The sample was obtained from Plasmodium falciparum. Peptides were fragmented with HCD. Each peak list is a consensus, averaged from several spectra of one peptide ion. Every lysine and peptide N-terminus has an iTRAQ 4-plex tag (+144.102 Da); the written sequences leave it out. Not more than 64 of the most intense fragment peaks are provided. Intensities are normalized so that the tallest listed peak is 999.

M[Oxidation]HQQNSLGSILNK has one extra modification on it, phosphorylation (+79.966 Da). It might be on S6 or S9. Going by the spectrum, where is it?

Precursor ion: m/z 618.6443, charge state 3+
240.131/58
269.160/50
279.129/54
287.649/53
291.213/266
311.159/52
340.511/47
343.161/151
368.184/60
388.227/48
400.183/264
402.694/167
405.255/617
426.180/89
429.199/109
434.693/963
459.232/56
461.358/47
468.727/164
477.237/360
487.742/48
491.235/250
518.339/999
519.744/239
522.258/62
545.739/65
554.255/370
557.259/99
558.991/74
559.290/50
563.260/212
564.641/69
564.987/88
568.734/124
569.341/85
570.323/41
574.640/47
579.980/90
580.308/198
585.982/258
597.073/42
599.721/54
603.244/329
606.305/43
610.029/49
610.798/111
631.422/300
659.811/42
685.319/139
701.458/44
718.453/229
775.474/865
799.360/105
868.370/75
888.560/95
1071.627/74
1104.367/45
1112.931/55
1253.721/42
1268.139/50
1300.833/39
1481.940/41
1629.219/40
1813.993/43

The modified residue is S6: M[Oxidation]HQQNS[Phospho]LGSILNK. What is seen for b(8)(2+) at 568.734, y(5) at 718.453 and y(6) at 775.474 fits S6 and does not fit S9.

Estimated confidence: high, 99%
Assignments:
mz,ion
291.21,y(1)
343.16,b(4)(2+)
388.23,y(2)-NH3
400.18,b(5)(2+)
405.26,y(2)
429.20,b(2)
434.69,b(6)-H3PO4(2+)
491.24,b(7)-H3PO4(2+)
518.34,y(3)
519.74,b(8)-H3PO4(2+)
557.26,b(3)
563.26,b(9)-H3PO4(2+)
568.73,b(8)(2+)
585.98,prec-H3PO4(3+)
603.24,b(9)-H2O(2+)
631.42,y(4)
685.32,b(4)
718.45,y(5)
775.47,y(6)
799.36,b(5)
888.56,y(7)
1071.63,y(9)-H3PO4